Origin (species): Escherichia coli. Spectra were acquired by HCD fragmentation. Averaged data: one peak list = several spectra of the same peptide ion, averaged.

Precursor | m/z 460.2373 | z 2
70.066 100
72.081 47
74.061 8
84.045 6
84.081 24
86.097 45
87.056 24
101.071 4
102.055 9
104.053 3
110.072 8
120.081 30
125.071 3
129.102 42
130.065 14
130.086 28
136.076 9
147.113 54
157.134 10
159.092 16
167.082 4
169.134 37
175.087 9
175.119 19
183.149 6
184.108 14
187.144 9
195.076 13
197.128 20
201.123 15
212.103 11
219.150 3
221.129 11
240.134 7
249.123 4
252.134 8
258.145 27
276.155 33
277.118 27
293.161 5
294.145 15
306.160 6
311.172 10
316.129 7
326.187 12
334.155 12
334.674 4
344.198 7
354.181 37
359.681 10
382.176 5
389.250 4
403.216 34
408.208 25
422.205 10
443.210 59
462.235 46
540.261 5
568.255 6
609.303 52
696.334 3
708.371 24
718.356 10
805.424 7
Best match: NPVFWEK
ID confidence: almost certain
Modifications: none; Chemical formula: C45H62N10O11; Intensity explained: 65%; Residues the ladder does not order: none
What each peak is: 70.07 immonium P; 72.08 immonium V; 84.05 immonium E-18; 84.08 immonium K-17; 87.06 a(1); 102.06 immonium E; 120.08 immonium F; 129.10 y(1)-18; 130.09 y(1)-17; 147.11 y(1); 159.09 immonium W; 169.13 int PV-28; 184.11 a(2); 195.08 b(2)-17; 197.13 int PV; 212.10 b(2); 258.15 y(2)-18; 276.16 y(2); 293.16 b(3)-18; 294.15 b(3)-17; 306.16 int FW-28; 311.17 b(3); 316.13 int WE; 334.16 int FW; 344.20 int PVF; 403.22 y(6)(2+); 462.24 y(3); 609.30 y(4); 708.37 y(5); 805.42 y(6)